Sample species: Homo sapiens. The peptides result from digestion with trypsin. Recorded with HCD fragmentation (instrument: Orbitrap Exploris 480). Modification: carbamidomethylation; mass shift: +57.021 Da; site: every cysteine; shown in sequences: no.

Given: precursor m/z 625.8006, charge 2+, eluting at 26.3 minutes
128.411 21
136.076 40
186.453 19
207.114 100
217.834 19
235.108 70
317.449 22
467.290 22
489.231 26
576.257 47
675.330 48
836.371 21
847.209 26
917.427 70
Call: SFVNGAVSPGCR
Chance of being right: 0.90
Modifications: only the fixed ones | Matched intensity: 61% | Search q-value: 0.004 | Organism: Homo sapiens | Measured neutral mass: 1249.587 Da | Order taken from the database: S1-F2, N4-A6, S8-R12
Ion assignments:
ion	m/z
y5	576.257
y6 +V	675.330
y9 +NGA	917.427
b2 +SF	235.108
a2	207.114